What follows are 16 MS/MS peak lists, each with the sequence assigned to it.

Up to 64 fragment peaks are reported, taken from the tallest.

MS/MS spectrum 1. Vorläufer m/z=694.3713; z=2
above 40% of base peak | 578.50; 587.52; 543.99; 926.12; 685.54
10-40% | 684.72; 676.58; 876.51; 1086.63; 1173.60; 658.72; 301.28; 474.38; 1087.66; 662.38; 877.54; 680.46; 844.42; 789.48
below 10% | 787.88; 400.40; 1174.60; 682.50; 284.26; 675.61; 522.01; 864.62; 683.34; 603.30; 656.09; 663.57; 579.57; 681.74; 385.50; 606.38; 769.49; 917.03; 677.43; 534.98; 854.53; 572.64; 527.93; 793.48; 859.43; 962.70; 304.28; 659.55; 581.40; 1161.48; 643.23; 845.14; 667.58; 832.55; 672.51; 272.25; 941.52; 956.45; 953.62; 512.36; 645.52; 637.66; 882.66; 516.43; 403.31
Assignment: LTSPISVSEAVER 90%
Modifications: none
Chemical formula: C59H102N16O22
Matched intensity: 55%
Labelled peaks: 304.28 y2, 403.31 y3, 474.38 y4, 603.30 y5, 789.48 y7, 876.51 y8, 1086.63 y10, 543.99 y10 2+, 1173.60 y11, 587.52 y11 2+, 512.36 b5, 859.43 y8-NH3, 578.50 y11-H2O 2+, 284.26 b3-H2O, 581.40 b6-H2O, 680.46 b7-H2O, 685.54 prec-H2O 2+, 877.54 y8 isotope, 1087.66 y10 isotope, 1174.60 y11 isotope

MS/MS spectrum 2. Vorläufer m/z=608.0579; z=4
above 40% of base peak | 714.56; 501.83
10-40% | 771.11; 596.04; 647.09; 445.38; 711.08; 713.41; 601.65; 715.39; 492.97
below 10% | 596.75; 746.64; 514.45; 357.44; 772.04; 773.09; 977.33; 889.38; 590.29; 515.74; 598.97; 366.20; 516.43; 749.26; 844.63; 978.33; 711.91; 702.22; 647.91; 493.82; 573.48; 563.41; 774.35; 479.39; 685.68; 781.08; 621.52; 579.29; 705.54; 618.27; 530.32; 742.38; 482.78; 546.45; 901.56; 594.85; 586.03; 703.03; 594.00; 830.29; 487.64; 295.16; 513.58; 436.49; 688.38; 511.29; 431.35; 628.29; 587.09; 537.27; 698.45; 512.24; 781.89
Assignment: SRPTGENFLGEATVYFEDIKR 90%
Modifications: none
Chemical formula: C108H165N29O35
Matched intensity: 44%
Labelled peaks: 714.56 y12 2+, 771.11 y13 2+, 901.56 y15 2+, 601.65 y15 3+, 628.29 b6, 742.38 b7, 889.38 b8, 445.38 b8 2+, 501.83 b9 2+, 492.97 b9-H2O 2+, 514.45 y13 3+ or y4-NH3

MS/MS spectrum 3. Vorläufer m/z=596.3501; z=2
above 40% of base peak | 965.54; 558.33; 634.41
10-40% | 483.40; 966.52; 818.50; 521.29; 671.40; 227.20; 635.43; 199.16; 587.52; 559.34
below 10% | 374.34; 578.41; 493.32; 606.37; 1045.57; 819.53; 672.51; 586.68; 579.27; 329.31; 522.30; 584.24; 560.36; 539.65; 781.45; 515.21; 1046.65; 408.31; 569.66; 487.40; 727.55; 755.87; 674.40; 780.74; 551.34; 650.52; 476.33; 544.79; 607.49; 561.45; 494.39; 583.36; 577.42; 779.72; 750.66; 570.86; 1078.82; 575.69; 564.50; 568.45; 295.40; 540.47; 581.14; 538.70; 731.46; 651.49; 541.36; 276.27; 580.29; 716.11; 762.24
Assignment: IIFFLPWQK 99%
Modifications: none
Chemical formula: C63H90N12O11
Matched intensity: 83%
Labelled peaks: 558.33 y4, 671.40 y5, 818.50 y6, 965.54 y7, 483.40 y7 2+, 227.20 b2, 374.34 b3, 521.29 b4, 634.41 b5, 731.46 b6, 1045.57 b8, 199.16 a2, 493.32 a4, 606.37 a5, 587.52 prec-H2O 2+, 522.30 b4 isotope, 559.34 y4 isotope, 635.43 b5 isotope, 672.51 y5 isotope, 819.53 y6 isotope, 966.52 y7 isotope, 1046.65 b8 isotope

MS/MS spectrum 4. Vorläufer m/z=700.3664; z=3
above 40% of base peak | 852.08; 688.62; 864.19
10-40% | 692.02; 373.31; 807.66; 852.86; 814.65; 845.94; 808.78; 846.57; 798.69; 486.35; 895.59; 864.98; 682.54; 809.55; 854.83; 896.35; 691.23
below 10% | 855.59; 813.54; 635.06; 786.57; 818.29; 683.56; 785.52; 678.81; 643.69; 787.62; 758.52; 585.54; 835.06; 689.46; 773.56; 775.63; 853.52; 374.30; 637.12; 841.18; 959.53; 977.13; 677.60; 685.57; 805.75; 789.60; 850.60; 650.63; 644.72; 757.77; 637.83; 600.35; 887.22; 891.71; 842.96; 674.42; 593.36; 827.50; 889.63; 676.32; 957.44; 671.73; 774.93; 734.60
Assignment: IHC(+57.02)VAFVVDGSTIDVIPEK 90%
Modifications: carbamidomethylation on C3
Chemical formula: C94H151N23O29S
Matched intensity: 24%
Labelled peaks: 373.31 y3, 486.35 y4, 585.54 y5, 813.54 y7, 827.50 b7, 807.66 b15 2+, 864.19 b16 2+, 682.54 y6-H2O, 798.69 b15-H2O 2+, 374.30 y3 isotope, 683.56 y6-H2O isotope

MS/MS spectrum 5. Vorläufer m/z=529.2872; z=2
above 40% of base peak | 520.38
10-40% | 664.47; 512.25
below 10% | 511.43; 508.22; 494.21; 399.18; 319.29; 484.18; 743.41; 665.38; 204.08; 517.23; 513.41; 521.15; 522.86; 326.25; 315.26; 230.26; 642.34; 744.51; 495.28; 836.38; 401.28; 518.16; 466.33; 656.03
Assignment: QWTLPIDGK 99%
Modifications: none
Chemical formula: C49H76N12O14
Matched intensity: 71%
Labelled peaks: 204.08 y2, 319.29 y3, 743.41 y7, 399.18 b3-NH3, 836.38 b7-H2O, 511.43 b4-H2O or y5-H2O, 512.25 b4-NH3 or y5-NH3, 520.38 prec-H2O 2+, 744.51 y7 isotope

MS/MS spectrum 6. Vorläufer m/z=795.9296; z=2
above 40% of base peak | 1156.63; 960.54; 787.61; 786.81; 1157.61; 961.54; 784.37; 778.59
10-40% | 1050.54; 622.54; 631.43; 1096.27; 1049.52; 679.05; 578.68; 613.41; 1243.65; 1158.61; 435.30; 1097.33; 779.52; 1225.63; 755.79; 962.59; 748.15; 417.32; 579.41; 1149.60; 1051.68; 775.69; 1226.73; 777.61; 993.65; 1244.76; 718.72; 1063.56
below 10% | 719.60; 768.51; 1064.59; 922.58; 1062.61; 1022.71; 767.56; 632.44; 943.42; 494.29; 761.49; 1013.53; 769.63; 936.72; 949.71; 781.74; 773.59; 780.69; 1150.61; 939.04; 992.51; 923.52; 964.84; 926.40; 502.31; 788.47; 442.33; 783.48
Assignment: FSLSPVPDFVLNQK 90%
Modifications: none
Chemical formula: C75H115N17O21
Matched intensity: 46%
Labelled peaks: 502.31 y4, 960.54 y8, 1156.63 y10, 1243.65 y11, 622.54 y11 2+, 679.05 y12 2+, 435.30 b4, 631.43 b6, 1225.63 y11-H2O, 613.41 b6-H2O or y11-H2O 2+, 786.81 prec-H2O 2+, 632.44 b6 isotope, 961.54 y8 isotope, 1157.61 y10 isotope, 1226.73 y11-H2O isotope, 1244.76 y11 isotope

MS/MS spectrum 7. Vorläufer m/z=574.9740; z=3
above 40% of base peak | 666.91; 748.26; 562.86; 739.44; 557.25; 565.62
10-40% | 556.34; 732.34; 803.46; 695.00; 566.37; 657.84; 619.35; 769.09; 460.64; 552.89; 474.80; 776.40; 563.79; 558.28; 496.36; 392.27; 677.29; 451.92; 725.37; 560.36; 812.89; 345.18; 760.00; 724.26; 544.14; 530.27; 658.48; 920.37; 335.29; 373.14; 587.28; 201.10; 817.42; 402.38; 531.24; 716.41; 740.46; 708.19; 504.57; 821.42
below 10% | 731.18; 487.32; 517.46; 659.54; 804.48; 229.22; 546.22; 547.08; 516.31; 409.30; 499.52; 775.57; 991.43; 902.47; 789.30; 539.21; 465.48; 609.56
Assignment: ADGFPGYLVAINLGTSK 99%
Modifications: none
Chemical formula: C79H123N19O24
Matched intensity: 27%
Labelled peaks: 335.29 y3, 392.27 y4, 619.35 y6, 732.34 y7, 803.46 y8, 902.47 y9, 769.09 y15 2+, 708.19 b7, 821.42 b8, 920.37 b9, 460.64 b9 2+, 991.43 b10, 496.36 b10 2+, 552.89 b11 2+, 695.00 b14 2+, 373.14 b4-H2O, 402.38 y8 2+ or b8-H2O 2+, 451.92 y9 2+ or b9-H2O 2+, 487.32 y5-H2O or b10-H2O 2+, 804.48 y8 isotope

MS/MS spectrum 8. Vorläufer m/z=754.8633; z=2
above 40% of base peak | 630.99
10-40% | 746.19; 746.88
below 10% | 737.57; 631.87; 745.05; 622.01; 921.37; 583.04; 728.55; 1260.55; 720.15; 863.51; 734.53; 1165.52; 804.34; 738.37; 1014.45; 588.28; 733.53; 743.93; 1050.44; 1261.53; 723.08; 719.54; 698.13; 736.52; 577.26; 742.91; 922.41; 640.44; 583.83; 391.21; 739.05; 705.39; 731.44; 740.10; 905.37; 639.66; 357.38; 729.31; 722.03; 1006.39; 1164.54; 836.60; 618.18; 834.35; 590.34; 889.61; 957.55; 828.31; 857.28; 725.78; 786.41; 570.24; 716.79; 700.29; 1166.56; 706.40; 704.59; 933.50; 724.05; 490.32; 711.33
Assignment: TFPLESEQSVTDR 99%
Modifications: none
Chemical formula: C64H101N17O25
Matched intensity: 44%
Protein match: Odr-4-like protein (CGI_10017573, K1PTL4)
Position in protein: 133-145
Labelled peaks: 391.21 y3, 577.26 y5, 705.39 y6, 921.37 y8, 1050.44 y9, 1260.55 y11, 630.99 y11 2+, 588.28 b5, 804.34 b7, 922.41 y8 isotope, 1261.53 y11 isotope

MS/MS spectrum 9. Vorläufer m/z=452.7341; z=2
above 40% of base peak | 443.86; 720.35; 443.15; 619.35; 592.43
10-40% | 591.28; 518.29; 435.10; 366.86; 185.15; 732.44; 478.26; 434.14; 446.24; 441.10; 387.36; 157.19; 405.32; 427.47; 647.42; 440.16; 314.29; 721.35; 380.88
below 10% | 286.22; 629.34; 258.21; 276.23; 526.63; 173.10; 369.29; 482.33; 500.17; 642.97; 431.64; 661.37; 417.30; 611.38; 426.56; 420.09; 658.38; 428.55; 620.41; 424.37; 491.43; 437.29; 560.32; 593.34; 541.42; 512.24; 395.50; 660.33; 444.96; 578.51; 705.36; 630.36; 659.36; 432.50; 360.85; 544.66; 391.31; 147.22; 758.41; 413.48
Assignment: ALEISDEK 99%
Modifications: none
Chemical formula: C38H65N9O16
Matched intensity: 37%
Labelled peaks: 147.22 y1, 276.23 y2, 391.31 y3, 478.26 y4, 591.28 y5, 720.35 y6, 417.30 y7 2+, 185.15 b2, 314.29 b3, 629.34 b6, 758.41 b7, 258.21 y2-H2O, 611.38 b6-H2O, 157.19 a2, 286.22 a3, 443.86 prec-H2O 2+, 721.35 y6 isotope

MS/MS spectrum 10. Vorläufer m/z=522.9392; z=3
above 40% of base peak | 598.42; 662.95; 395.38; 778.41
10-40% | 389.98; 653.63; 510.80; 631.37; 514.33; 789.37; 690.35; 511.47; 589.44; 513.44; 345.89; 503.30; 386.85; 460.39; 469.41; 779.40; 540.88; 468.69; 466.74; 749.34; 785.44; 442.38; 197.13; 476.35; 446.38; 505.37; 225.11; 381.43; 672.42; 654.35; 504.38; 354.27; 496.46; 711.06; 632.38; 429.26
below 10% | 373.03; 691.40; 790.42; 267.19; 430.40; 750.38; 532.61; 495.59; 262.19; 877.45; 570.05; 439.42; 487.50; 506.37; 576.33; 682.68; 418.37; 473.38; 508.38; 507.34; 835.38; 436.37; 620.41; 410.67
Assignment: RGSQFNVFQLQDK 99%
Modifications: none
Chemical formula: C69H107N21O21
Matched intensity: 43%
Labelled peaks: 262.19 y2, 503.30 y4, 631.37 y5, 778.41 y6, 389.98 y6 2+, 877.45 y7, 439.42 y7 2+, 496.46 y8 2+, 570.05 y9 2+, 429.26 b4, 576.33 b5, 690.35 b6, 345.89 b6 2+, 789.37 b7, 395.38 b7 2+, 468.69 b8 2+, 589.44 b10 2+, 653.63 b11 2+, 711.06 b12 2+, 487.50 y8-H2O 2+, 197.13 b2-NH3, 632.38 y5 isotope, 691.40 b6 isotope, 779.40 y6 isotope, 790.42 b7 isotope

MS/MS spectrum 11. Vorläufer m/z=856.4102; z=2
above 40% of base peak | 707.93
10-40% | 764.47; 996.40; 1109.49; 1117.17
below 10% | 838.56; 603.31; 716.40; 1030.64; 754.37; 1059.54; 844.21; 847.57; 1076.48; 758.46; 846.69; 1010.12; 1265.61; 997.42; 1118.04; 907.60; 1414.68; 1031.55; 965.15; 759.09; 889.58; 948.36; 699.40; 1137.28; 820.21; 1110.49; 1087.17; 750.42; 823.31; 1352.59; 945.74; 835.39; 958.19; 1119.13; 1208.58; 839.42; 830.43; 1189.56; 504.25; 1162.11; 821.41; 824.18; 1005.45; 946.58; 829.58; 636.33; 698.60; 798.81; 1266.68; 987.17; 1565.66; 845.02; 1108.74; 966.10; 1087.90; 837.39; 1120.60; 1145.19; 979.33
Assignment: DPFSGVINQSYDEIK 99%
Modifications: none
Chemical formula: C76H114N18O27
Matched intensity: 20%
Labelled peaks: 754.37 y6, 996.40 y8, 1109.49 y9, 1265.61 y11, 1352.59 y12, 750.42 y13 2+, 603.31 b6, 716.40 b7, 830.43 b8, 1565.66 b14, 997.42 y8 isotope, 1110.49 y9 isotope, 1266.68 y11 isotope

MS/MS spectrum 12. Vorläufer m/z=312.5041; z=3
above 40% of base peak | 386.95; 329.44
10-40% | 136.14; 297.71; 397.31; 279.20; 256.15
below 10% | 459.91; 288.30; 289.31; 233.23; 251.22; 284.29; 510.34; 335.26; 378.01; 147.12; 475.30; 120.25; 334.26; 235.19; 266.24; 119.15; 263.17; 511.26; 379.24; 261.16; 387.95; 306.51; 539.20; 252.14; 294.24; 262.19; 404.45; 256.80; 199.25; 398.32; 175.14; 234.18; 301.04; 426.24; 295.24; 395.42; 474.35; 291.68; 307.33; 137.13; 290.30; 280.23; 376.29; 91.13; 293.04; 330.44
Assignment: YDFIIHK 99%
Modifications: none
Chemical formula: C46H66N10O11
Matched intensity: 64%
Protein match: HSac2 domain-containing protein (CGI_10014127, K1PH90)
Position in protein: 145-151
Labelled peaks: 147.12 y1, 284.29 y2, 397.31 y3, 510.34 y4, 256.15 y4 2+, 329.44 y5 2+, 386.95 y6 2+, 279.20 b2, 539.20 b4, 251.22 a2, 120.25 imm. F, 136.14 imm. Y

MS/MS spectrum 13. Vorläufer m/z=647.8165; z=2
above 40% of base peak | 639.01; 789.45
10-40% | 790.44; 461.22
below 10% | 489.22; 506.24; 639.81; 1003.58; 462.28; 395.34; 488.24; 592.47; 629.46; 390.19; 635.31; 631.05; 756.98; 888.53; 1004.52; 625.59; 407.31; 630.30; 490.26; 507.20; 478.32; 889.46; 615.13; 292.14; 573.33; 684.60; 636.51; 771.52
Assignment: QYDVPTETSVR 90%
Modifications: none
Chemical formula: C55H87N15O21
Matched intensity: 82%
Labelled peaks: 462.28 y4, 789.45 y7, 395.34 y7 2+, 1003.58 y9, 506.24 b4, 390.19 b3-NH3, 488.24 b4-H2O, 489.22 b4-NH3, 639.01 prec-H2O 2+, 490.26 b4-NH3 isotope, 507.20 b4 isotope, 790.44 y7 isotope

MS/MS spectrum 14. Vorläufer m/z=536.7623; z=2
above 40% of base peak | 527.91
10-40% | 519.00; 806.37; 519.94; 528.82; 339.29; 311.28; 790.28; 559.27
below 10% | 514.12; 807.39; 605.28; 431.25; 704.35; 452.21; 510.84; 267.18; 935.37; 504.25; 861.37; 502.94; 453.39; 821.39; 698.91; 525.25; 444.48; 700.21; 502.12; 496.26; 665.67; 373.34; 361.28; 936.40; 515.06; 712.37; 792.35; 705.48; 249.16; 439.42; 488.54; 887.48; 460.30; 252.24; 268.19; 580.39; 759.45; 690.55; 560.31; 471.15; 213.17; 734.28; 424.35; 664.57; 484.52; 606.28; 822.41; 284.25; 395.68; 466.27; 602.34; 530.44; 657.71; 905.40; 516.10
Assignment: HEGFNDVVR 99%
Modifications: none
Chemical formula: C46H69N15O15
Matched intensity: 34%
Labelled peaks: 373.34 y3, 602.34 y5, 806.37 y7, 935.37 y8, 267.18 b2, 700.21 b6, 249.16 b2-H2O, 527.91 prec-H2O 2+, 807.39 y7 isotope, 936.40 y8 isotope

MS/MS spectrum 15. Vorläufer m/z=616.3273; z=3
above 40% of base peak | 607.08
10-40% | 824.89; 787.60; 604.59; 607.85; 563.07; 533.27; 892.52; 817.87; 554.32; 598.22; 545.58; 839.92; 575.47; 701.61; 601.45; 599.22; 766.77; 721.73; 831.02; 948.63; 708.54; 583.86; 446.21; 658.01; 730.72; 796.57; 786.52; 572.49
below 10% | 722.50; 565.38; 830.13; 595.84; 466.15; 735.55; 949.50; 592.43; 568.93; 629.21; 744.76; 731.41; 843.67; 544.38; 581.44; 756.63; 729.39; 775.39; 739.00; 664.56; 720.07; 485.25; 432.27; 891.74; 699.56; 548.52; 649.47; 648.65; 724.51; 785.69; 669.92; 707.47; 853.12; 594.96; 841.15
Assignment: AALMDALNKGTDITSGLR 90%
Modifications: none
Chemical formula: C77H135N23O27S
Matched intensity: 11%
Protein match: Adenylyl cyclase-associated protein (CGI_10022483, K1QI97)
Position in protein: 373-390
Labelled peaks: 432.27 y4, 533.27 y5, 581.44 y11 2+, 796.57 y15 2+, 853.12 y16 2+, 601.45 b12 2+, 658.01 b13 2+, 708.54 b14 2+

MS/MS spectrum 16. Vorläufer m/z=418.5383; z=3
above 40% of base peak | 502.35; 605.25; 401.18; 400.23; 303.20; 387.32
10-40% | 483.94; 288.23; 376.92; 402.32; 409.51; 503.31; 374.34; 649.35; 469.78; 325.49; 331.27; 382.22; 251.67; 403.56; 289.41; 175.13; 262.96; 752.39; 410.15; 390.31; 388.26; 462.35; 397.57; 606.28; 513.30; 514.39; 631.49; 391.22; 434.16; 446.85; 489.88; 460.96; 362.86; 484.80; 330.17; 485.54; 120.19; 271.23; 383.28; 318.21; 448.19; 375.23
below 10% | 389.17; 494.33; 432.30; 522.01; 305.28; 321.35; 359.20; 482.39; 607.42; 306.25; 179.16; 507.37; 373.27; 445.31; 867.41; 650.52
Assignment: IEMAC(+57.02)FDVIR 99%
Modifications: carbamidomethylation on C5
Chemical formula: C54H88N14O16S2
Matched intensity: 48%
Labelled peaks: 175.13 y1, 288.23 y2, 387.32 y3, 502.35 y4, 649.35 y5, 325.49 y5 2+, 374.34 b3, 445.31 b4, 605.25 b5, 303.20 b5 2+, 752.39 b6, 376.92 b6 2+, 867.41 b7, 434.16 b7 2+, 483.94 b8 2+, 271.23 y2-NH3, 120.19 imm. F, 375.23 b3 isotope, 388.26 y3 isotope, 503.31 y4 isotope, 606.28 b5 isotope, 650.52 y5 isotope

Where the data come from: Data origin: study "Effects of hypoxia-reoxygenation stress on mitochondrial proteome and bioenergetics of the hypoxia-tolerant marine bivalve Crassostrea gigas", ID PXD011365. Sample species: Magallana gigas. Digestion was done with trypsin. Expect fragment mass errors of up to 0.5 m/z.